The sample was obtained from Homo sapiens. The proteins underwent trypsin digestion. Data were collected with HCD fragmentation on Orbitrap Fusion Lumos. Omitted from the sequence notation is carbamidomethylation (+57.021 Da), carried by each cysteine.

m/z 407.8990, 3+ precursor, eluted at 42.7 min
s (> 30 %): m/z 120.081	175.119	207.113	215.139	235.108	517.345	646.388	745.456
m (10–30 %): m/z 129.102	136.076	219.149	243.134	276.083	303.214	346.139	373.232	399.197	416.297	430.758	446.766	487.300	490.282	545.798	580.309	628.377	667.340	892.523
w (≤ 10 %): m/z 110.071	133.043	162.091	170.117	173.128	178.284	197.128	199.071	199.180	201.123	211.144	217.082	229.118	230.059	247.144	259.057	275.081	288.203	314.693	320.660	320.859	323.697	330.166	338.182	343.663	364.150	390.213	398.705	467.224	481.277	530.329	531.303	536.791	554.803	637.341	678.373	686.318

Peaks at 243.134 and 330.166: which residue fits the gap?
Taking the difference yields 87.032, in agreement with serine (S), residue mass 87.032.

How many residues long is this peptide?
Residues: 10.

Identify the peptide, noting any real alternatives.
IESFVETLKR (0.99)

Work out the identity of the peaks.
120.081 Imm-F
175.119 y1
199.071 int. ES-H2O
201.123 int. VE-CO
207.113 int. SF-CO
215.139 a2
217.082 int. ES
219.149 int. FV-CO
229.118 int. VE
235.108 int. SF
243.134 b2
247.144 int. FV
303.214 y2
314.693 y5-H2O++
323.697 y5++
330.166 b3
346.139 int. ESF-H2O
364.150 int. ESF
373.232 y6++
416.297 y3
446.766 y7++
481.277 y8-H2O++
490.282 y8++
517.345 y4
545.798 y9-H2O++
554.803 y9++
628.377 y5-H2O
646.388 y5
745.456 y6
892.523 y7

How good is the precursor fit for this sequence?
Theoretical m/z 407.8994; mass error -1.1 ppm.

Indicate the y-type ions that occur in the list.
y1, y2, y3, y4, y5, y6, y7, y8 and y9.